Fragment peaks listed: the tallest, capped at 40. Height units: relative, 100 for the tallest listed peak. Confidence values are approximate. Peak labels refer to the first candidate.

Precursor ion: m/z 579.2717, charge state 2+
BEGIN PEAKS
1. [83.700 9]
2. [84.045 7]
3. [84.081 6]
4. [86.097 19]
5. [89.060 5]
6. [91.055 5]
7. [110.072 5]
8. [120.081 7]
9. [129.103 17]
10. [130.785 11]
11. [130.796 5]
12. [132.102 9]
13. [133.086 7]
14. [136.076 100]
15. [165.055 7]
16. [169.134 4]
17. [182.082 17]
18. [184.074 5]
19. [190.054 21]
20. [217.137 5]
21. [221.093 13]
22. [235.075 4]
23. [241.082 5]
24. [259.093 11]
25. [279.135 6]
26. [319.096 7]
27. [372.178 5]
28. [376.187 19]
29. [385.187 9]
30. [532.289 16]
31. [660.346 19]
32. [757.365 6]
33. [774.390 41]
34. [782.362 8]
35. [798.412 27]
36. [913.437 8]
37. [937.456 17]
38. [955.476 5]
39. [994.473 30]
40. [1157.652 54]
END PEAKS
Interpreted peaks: 182.08 y1 | 279.14 y2 | 376.19 y3 | 532.29 y4 | 660.35 y5 | 774.39 y6 | 937.46 y7 | 994.47 y8 | 221.09 b2 | 782.36 b6 | 757.37 y6-NH3 | 84.05 Q-NH3 immonium | 136.08 Y immonium
Possible peptides:
  YGYNQRPPY [near certain, 99%]
Formula: C54H72N14O15; Calculated monoisotopic mass: 1156.5302 Da; Error: -1.1 ppm; Backbone bonds with an ion: 8 of 8; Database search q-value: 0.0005; Precursor neutral mass: 1156.529 Da

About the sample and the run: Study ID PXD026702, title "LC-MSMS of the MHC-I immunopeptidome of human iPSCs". The biological material was derived from Homo sapiens. No enzymatic digestion preceded the measurement of these peptides. Instrument = Q Exactive HF.